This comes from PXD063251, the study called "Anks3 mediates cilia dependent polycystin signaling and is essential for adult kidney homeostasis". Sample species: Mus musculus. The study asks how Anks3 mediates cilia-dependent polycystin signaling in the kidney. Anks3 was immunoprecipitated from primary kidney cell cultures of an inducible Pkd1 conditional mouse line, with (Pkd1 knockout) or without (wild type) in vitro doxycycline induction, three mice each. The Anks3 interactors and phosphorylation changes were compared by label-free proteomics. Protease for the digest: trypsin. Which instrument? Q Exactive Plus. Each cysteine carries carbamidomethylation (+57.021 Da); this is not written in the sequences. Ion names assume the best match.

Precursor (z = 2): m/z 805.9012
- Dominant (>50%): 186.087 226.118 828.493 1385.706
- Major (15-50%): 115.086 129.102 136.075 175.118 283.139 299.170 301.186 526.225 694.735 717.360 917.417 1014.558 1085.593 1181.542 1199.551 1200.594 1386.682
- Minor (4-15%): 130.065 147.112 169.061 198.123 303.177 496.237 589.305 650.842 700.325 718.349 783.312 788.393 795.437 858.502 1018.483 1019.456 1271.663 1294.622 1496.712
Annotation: 175.118 is y1, 186.087 is int. QG, 198.123 is a2, 226.118 is b2, 283.139 is b3, 303.177 is y2, 526.225 is b6, 828.493 is y7, 1014.558 is y9, 1085.593 is y10, 1271.663 is y12, 1385.706 is y14
Best hit: PQGGADAGEPTTLLQR (confidence 90%)
Modifications: none
Formula: C67H111N21O25
Calculated mass: 1609.8060 Da
Backbone bonds with an ion: 8 of 15